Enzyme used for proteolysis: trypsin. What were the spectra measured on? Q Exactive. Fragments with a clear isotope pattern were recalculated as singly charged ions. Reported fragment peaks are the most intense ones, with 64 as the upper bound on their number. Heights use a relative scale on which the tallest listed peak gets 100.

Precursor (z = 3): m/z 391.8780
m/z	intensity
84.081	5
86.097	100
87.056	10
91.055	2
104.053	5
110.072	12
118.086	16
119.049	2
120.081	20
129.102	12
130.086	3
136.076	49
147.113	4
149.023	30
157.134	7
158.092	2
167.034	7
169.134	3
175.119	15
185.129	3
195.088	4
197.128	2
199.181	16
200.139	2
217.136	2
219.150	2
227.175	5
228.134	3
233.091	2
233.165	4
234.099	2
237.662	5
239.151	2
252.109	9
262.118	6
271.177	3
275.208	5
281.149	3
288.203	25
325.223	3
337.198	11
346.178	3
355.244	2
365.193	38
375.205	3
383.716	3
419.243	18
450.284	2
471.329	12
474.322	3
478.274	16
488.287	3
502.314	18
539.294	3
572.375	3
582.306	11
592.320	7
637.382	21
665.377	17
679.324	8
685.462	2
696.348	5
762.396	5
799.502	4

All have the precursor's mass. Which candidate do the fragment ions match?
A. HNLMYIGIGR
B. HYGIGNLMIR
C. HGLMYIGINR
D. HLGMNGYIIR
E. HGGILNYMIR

E. Series b and y, matched ions: 3 for A, 3 for B, 2 for C, 2 for D and 10 for E.

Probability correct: 99%
Peaks accounted for:
86.097  L/I immonium
136.076  Y immonium
365.193  b4
288.203  y2
419.243  y3
199.181  internal IL-CO
478.274  b5
175.119  y1
110.072  H immonium
337.198  a4
582.306  y4
87.056  N immonium
252.109  b3
679.324  y5-NH3
592.320  b6
696.348  y5
227.175  internal IL
104.053  M immonium
195.088  b2
271.177  y2-NH3
228.134  internal LN
234.099  b3-H2O
200.139  internal LN-CO
450.284  a5
158.092  y1-NH3